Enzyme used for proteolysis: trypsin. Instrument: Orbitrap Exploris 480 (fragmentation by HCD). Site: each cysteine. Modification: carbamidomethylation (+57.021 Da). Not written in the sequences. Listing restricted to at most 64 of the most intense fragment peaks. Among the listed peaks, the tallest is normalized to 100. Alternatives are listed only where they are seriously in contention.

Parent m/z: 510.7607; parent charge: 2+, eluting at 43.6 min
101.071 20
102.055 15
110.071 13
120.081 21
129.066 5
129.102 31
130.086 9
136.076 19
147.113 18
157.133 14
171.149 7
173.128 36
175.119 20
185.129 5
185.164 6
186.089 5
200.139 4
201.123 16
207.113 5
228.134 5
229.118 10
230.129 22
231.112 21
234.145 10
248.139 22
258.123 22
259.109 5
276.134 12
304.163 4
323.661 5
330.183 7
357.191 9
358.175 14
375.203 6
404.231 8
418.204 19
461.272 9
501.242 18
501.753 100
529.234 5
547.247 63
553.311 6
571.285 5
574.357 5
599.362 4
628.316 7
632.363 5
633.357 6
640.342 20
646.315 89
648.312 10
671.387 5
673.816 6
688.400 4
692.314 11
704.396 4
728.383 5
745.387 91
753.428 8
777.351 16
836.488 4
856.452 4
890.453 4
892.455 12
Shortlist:
1) QFVVENER [99%]
Modifications: none | Chemical formula: C44H69N13O15 | Share of listed intensity explained: 56% | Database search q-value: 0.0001 | Observed mass: 1019.507 Da | Order not fixed by the main ion series: none
Annotated peaks: 175.119 [y1] | 304.163 [y2] | 418.204 [y3] | 547.247 [y4] | 646.315 [y5] | 323.661 [y5++] | 745.387 [y6] | 892.455 [y7] | 276.134 [b2] | 375.203 [b3] | 529.234 [y4-H2O] | 258.123 [b2-H2O] | 259.109 [b2-NH3] | 357.191 [b3-H2O] | 358.175 [b3-NH3] | 101.071 [a1] | 248.139 [a2] | 501.753 [precursor-H2O++] | 229.118 [int(VE)] | 102.055 [immonium E] | 120.081 [immonium F]
Probable co-eluting peptide: SLQQNSQGNINISK/3 at m/z 510.93, with 147.113 [y1] | 201.123 [b2] | 234.145 [y2] | 461.272 [y4] | 571.285 [b5] | 574.357 [y5] | 688.400 [y6]